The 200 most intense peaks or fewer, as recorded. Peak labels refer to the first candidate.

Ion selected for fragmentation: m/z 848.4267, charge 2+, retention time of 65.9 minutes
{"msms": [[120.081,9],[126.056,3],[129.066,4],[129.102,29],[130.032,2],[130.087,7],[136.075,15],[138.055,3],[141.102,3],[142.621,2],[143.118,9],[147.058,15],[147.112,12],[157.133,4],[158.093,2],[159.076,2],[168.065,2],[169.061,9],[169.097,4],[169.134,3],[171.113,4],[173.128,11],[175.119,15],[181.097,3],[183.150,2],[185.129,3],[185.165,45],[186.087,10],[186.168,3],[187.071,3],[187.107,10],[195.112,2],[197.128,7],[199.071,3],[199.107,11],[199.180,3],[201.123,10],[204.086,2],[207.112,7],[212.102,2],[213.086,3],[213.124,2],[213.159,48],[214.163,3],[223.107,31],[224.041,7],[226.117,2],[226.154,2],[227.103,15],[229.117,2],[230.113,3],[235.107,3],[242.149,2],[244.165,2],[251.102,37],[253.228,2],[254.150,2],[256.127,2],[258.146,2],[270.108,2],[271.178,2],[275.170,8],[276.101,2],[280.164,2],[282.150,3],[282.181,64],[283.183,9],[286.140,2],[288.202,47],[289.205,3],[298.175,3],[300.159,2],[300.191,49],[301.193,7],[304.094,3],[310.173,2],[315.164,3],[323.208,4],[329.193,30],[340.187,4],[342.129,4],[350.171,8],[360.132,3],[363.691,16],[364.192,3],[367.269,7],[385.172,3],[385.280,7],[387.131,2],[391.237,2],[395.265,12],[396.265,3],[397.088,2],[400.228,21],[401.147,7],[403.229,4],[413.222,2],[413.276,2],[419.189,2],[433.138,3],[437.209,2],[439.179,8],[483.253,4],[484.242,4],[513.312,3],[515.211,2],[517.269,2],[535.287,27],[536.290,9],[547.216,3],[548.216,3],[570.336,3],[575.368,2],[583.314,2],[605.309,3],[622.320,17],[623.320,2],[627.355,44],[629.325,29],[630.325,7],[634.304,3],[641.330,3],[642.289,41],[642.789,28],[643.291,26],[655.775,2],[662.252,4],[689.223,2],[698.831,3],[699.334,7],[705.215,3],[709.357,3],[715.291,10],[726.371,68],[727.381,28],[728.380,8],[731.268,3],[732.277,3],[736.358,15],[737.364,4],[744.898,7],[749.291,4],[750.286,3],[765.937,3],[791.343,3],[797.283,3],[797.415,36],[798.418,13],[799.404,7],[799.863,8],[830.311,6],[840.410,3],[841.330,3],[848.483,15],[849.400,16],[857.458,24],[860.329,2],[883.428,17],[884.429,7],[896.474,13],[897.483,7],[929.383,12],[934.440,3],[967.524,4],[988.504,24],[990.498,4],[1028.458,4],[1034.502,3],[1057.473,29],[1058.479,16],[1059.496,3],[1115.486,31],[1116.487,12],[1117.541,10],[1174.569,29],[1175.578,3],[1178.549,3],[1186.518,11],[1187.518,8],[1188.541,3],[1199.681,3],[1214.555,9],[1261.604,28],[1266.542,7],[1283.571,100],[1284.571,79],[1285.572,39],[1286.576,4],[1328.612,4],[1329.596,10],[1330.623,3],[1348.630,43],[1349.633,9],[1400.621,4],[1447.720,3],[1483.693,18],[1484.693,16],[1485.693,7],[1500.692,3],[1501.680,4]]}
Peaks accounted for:
mz,ion
1283.571,y11
1284.571,y11 isotope
282.181,b3-H2O
300.191,b3
213.159,b2
185.165,a2
642.289,y11²⁺
1285.572,y11 2nd isotope
129.102,y1-H2O
1057.473,y9
642.789,y11²⁺ isotope
535.287,y5
643.291,y11²⁺ 2nd isotope
1483.693,y13
883.428,y8
622.320,y6
1058.479,y9 isotope
1484.693,y13 isotope
136.075,imm Y
736.358,y7
395.265,b4-H2O
147.112,y1
1186.518,y10
201.123,y2-NH3
283.183,b3-H2O isotope
536.290,y5 isotope
120.081,imm F
275.170,y3
1187.518,y10 isotope
301.193,b3 isotope
1485.693,y13 2nd isotope
884.429,y8 isotope
1266.542,y11-NH3
130.087,y1-NH3
401.147,PEC[+71.0371] internal
385.280,a4
737.364,y7 isotope
749.291,PEC[+71.0371]FNS internal
340.187,LPE internal
1286.576,y11 3rd isotope
214.163,b2 isotope
186.168,a2 isotope
396.265,b4-H2O isotope
698.831,y12²⁺
548.216,PEC[+71.0371]F internal
298.175,SLP internal
623.320,y6 isotope
280.164,SLP-H2O internal
413.276,b4
258.146,y3-NH3
Matches:
* IVSLPEC[+71.0371]FNSPYGAK: almost certain
PTMs: propionamide on C7
Error: +3.0 ppm
Backbone bonds with an ion: 11 of 14
From protein: Omega-amidase NIT2 (NIT2, Q9NQR4)
Location: 38-52
Probably mixed in: SYVSSGEMMVGGLAPGR, charge 2, m/z 849.40; its peaks: y1 175.119, b2 251.102, y3 329.193, b3 350.171, y4 400.228, y5 513.312, y6 570.336, y7 627.355, y10 988.504, y11 1117.541, y12 1174.569, y13 1261.604, y14 1348.630

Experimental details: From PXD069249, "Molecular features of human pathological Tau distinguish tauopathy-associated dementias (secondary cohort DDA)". The sample under study is from Homo sapiens. Brain homogenised, sarkosyl-insoluble fraction isolated, FASP digestion with trypsin, C18 desalting; nanoLC (120 min gradient, C18) on Q Exactive, label-free DDA with HCD. The sample: material: brain tissue, Brodmann area 39; extract: sarkosyl-insoluble fraction; clinical group: Pick's disease. Digestion: trypsin. Spectra from Q Exactive HF, fragmentation method HCD.